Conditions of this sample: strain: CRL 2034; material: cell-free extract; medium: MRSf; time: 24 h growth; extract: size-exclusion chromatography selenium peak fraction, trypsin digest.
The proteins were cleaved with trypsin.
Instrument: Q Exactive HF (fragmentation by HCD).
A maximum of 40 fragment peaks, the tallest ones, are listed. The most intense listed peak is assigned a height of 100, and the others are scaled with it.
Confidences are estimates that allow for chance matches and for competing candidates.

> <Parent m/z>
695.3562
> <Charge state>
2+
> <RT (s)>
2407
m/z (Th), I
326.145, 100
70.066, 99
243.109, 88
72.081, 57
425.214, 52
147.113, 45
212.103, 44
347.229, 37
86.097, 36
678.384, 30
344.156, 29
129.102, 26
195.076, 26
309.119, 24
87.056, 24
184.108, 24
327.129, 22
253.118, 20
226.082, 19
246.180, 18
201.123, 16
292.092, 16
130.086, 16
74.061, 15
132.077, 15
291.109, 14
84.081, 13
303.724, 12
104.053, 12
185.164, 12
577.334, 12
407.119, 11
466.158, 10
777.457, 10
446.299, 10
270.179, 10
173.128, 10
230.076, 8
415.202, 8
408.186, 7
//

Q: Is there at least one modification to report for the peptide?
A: No.

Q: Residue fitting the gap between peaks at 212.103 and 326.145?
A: Gap of 114.042 observed, consistent with residue mass 114.043 for asparagine (N).

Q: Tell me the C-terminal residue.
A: Lysine (K)

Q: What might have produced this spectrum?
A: NPNDTAVTMVTVK [99%]

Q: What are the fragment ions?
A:
ion	m/z
Imm-P	70.066
Imm-V	72.081
Imm-T	74.061
Imm-K-NH3	84.081
a1+	87.056
Imm-M	104.053
y1-H2O+	129.102
y1-NH3+	130.086
y1+	147.113
int VT-CO	173.128
a2+	184.108
b2-NH3+	195.076
int VT	201.123
b2+	212.103
int ND	230.076
y2+	246.180
b3-NH3+	309.119
b3+	326.145
int PND	327.129
y3+	347.229
y4+	446.299
y5+	577.334
y6+	678.384
y7+	777.457

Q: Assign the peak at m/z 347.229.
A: Ion: y3+. m/z: 347.229. Corresponds to the last 3 residues (TVK), charge 1+.